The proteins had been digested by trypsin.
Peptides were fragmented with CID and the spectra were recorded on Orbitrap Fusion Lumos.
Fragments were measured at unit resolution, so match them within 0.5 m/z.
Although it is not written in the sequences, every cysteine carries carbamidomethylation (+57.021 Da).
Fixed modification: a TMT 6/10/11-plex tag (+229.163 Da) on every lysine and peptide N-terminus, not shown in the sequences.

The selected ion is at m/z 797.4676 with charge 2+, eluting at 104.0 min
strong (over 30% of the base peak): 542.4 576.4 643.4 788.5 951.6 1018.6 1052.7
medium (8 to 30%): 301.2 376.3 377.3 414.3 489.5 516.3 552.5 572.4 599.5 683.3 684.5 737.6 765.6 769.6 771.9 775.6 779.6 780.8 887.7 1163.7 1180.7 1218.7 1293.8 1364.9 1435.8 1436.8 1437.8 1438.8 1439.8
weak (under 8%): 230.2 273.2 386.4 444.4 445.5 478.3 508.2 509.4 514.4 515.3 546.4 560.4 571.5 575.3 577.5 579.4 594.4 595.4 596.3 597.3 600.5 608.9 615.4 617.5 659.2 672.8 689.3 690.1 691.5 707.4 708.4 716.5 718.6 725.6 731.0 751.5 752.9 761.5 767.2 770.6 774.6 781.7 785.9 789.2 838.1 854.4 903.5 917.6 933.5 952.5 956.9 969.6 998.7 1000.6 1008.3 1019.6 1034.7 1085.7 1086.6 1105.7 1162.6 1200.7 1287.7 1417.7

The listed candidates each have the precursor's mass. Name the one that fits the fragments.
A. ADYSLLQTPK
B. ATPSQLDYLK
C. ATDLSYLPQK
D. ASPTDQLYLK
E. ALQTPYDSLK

The answer is E. Matched b and y ions stand at 7 for A, 9 for B, 5 for C, 8 for D and 17 for E.

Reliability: firm
Peak assignments: [(376.3, "y1 +K"), (489.5, "y2 +L"), (576.4, "y3 +S"), (691.5, "y4 +D"), (951.6, "y6 +PY"), (1052.7, "y7 +T"), (1180.7, "y8 +Q"), (1293.8, "y9 +L"), (301.2, "b1 +A"), (414.3, "b2 +L"), (542.4, "b3 +Q"), (643.4, "b4 +T"), (903.5, "b6 +PY"), (1018.6, "b7 +D"), (1105.7, "b8 +S"), (1218.7, "b9 +L"), (933.5, "y6-18"), (1162.6, "y8-18"), (1163.7, "y8-17"), (1000.6, "b7-18"), (1200.7, "b9-18"), (273.2, "a1"), (386.4, "a2"), (514.4, "a3"), (615.4, "a4"), (788.5, "prec-18(2+)"), (577.5, "y3+i"), (952.5, "y6+i"), (1019.6, "b7+i")]